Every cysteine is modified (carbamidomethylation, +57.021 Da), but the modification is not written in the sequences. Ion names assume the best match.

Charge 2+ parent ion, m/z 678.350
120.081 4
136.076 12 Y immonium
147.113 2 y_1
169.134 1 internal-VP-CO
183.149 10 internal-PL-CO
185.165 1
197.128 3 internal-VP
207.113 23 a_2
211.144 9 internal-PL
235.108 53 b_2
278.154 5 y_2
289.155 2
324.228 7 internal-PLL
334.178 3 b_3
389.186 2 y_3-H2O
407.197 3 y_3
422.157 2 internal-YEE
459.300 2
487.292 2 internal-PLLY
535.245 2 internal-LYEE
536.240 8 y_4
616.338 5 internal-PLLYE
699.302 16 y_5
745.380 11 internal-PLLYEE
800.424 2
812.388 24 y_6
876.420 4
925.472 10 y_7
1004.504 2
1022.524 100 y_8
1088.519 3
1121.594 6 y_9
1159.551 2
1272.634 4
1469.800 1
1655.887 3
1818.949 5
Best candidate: YAVPLLYEEMK
Estimated confidence: 99%
Modified residues: none | Monoisotopic mass: 1354.6843 Da | Matched intensity: 90% | Bonds covered: 9 of 10 | Protein match: Ras GTPase-activating-like protein IQGAP1 (LOC113496366, A0A7E5VSN3) | Protein positions: 421-431 | Species: Trichoplusia ni | Measured neutral mass: 1354.685 Da | Order taken from the database: Y1-A2

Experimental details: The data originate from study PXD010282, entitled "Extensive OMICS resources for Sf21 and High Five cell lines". Species listed for the study: Spodoptera frugiperda and Trichoplusia ni. Proteolysis was carried out with trypsin. Processing: isotope clusters collapsed and converted to charge 1; other peaks left as measured.